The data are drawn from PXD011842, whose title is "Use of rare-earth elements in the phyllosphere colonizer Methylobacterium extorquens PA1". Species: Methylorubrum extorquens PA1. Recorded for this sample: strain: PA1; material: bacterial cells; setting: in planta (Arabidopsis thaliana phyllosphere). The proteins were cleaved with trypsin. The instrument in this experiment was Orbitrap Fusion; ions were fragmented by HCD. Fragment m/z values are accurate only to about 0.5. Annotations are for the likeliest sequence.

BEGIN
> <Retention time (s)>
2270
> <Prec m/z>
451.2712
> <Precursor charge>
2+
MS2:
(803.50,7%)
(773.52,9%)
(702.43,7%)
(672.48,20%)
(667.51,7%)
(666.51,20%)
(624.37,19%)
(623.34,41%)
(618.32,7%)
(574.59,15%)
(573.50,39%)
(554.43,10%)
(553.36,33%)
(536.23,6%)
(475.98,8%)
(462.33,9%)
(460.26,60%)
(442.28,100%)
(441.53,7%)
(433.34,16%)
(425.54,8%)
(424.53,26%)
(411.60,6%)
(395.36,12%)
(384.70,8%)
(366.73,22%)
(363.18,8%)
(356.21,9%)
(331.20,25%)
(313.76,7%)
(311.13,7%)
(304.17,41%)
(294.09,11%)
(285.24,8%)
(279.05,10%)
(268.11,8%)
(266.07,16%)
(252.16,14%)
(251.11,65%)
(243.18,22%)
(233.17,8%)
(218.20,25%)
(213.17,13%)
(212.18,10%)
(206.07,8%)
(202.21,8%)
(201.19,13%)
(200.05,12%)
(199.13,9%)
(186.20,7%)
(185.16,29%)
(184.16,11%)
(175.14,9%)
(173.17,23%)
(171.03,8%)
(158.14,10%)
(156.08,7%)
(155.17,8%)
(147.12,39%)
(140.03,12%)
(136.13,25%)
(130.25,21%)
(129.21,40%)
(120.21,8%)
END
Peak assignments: y1 147.12, y2 218.20, y3 331.20, y4 460.26, y5 573.50, y6 672.48, y7 773.52, y1-18 129.21, y2-18 200.05, b2-18 212.18, b2-17 213.17, b3-18 311.13, b5-18 553.36, b5-18 isotope 554.43, y5 isotope 574.59
Likeliest peptide: QTVIELAK
Probability correct: 99%
Alternative assignments: -
Modifications: none
Molecular formula: C40H72N10O13
Precursor mass error: -0.2 ppm
Matched intensity: 31%
Bond coverage: 7 of 7
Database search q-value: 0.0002
Protein match: Branched-chain-amino-acid aminotransferase (ilvE, A0A1P8QTZ3)
Protein positions: 222-229
Taxon: Methylorubrum extorquens
Observed mass: 900.528 Da